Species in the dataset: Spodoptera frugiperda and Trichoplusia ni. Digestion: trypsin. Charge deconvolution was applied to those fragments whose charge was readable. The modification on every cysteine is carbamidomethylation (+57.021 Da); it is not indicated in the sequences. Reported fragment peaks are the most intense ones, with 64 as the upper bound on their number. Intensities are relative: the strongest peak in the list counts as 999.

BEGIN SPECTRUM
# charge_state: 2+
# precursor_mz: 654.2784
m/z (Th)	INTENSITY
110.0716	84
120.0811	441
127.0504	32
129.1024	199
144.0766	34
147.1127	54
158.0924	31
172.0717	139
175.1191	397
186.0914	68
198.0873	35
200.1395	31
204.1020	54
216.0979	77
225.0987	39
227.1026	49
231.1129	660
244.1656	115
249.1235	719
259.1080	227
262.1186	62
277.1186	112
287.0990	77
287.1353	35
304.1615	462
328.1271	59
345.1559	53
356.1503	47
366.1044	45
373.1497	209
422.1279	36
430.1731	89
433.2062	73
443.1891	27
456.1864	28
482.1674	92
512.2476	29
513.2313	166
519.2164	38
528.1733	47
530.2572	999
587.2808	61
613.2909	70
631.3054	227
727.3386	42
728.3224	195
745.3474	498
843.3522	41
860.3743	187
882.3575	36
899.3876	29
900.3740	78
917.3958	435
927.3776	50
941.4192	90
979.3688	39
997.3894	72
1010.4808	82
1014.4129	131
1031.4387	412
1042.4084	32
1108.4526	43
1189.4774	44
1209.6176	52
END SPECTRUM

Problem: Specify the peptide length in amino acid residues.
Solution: It has 11 residues.

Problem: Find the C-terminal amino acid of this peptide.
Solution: The residue is arginine (R).

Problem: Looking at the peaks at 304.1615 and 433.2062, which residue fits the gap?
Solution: Measured gap 129.0447 versus residue mass 129.0426: a match to glutamate (E).

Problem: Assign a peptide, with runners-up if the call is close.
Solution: EFNGDNTPEER, probability 99%

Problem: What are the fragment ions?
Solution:
* 120.0811 = Imm-F
* 144.0766 = int NG-CO
* 158.0924 = y1-NH3
* 172.0717 = int NG
* 175.1191 = y1
* 198.0873 = int NT-H2O
* 216.0979 = int NT
* 227.1026 = int PE
* 249.1235 = a2
* 259.1080 = b2-H2O
* 262.1186 = int FN
* 277.1186 = b2
* 287.0990 = int NGD
* 287.1353 = y2-NH3
* 304.1615 = y2
* 373.1497 = b3-H2O
* 430.1731 = b4-H2O
* 433.2062 = y3
* 512.2476 = y4-H2O
* 513.2313 = y4-NH3
* 530.2572 = y4
* 613.2909 = y5-H2O
* 631.3054 = y5
* 727.3386 = y6-H2O
* 728.3224 = y6-NH3
* 745.3474 = y6
* 843.3522 = y7-NH3
* 860.3743 = y7
* 899.3876 = y8-H2O
* 900.3740 = y8-NH3
* 917.3958 = y8
* 1014.4129 = y9-NH3
* 1031.4387 = y9

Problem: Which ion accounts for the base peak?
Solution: Ion y4 is the peak at m/z 530.2572: the last 4 residues (PEER), charge 1+.